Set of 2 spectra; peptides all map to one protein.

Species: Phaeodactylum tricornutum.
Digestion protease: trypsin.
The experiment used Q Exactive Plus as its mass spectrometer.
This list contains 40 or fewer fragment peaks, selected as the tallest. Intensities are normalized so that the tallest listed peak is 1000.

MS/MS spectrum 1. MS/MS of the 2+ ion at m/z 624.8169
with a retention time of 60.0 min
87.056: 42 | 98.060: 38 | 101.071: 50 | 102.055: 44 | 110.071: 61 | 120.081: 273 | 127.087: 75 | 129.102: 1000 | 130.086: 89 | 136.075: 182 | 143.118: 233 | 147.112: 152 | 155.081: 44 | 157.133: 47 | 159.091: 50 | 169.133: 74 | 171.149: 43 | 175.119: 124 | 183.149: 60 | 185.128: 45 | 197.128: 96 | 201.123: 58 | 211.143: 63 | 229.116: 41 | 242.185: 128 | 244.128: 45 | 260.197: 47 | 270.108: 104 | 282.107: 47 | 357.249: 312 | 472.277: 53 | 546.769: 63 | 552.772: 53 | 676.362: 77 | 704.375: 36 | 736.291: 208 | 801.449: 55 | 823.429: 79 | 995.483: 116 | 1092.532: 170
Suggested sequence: (cam)-VPGDFGFDPLK, probability 90%
Interpreted peaks:
87.056: 42 n/a | 98.060: 38 n/a | 101.071: 50 n/a | 102.055: 44 n/a | 110.071: 61 n/a | 120.081: 273 imm(F) | 127.087: 75 int PG-CO | 129.102: 1000 a1 | 130.086: 89 y1-NH3 | 136.075: 182 n/a | 143.118: 233 n/a | 147.112: 152 y1 | 155.081: 44 int PG | 157.133: 47 n/a | 159.091: 50 n/a | 169.133: 74 n/a | 171.149: 43 n/a | 175.119: 124 n/a | 183.149: 60 int PL-CO | 185.128: 45 n/a | 197.128: 96 n/a | 201.123: 58 n/a | 211.143: 63 int PL | 229.116: 41 n/a | 242.185: 128 y2-H2O | 244.128: 45 n/a | 260.197: 47 y2 | 270.108: 104 int PGD | 282.107: 47 n/a | 357.249: 312 y3 | 472.277: 53 y4 | 546.769: 63 y10++ | 552.772: 53 n/a | 676.362: 77 y6 | 704.375: 36 n/a | 736.291: 208 n/a | 801.449: 55 n/a | 823.429: 79 y7 | 995.483: 116 y9 | 1092.532: 170 y10

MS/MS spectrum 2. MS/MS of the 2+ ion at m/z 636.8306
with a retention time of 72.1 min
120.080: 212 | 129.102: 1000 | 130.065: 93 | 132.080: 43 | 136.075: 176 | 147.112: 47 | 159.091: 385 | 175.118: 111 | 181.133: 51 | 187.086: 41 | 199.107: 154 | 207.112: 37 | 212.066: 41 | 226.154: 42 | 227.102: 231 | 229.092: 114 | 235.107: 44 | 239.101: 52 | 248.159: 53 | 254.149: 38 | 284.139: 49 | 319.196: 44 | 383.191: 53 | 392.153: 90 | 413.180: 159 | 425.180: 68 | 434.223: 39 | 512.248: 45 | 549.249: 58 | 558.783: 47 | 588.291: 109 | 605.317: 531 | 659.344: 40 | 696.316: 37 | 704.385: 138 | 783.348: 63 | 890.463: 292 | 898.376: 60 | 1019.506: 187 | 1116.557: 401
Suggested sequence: (cam)-VPEWVPWFR, probability 90%
Interpreted peaks:
120.080: 212 imm(F) | 129.102: 1000 a1 | 130.065: 93 n/a | 132.080: 43 n/a | 136.075: 176 n/a | 147.112: 47 n/a | 159.091: 385 imm(W) | 175.118: 111 y1 | 181.133: 51 n/a | 187.086: 41 n/a | 199.107: 154 int PE-CO | 207.112: 37 n/a | 212.066: 41 n/a | 226.154: 42 a2 | 227.102: 231 int PE | 229.092: 114 n/a | 235.107: 44 n/a | 239.101: 52 n/a | 248.159: 53 n/a | 254.149: 38 b2 | 284.139: 49 int PW | 319.196: 44 n/a | 383.191: 53 b3 | 392.153: 90 n/a | 413.180: 159 int PEW | 425.180: 68 n/a | 434.223: 39 n/a | 512.248: 45 int PEWV | 549.249: 58 n/a | 558.783: 47 y8++ | 588.291: 109 y4-NH3 | 605.317: 531 y4 | 659.344: 40 n/a | 696.316: 37 n/a | 704.385: 138 y5 | 783.348: 63 n/a | 890.463: 292 y6 | 898.376: 60 n/a | 1019.506: 187 y7 | 1116.557: 401 y8

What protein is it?
Uncharacterized protein (PTTT1_LOCUS15981, A0A8J9SJA6).

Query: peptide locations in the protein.
VPEWVPWFR (2-10), VPGDFGFDPLK (86-96).

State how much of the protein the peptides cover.
Sequence coverage is 14% (20 of 140 residues).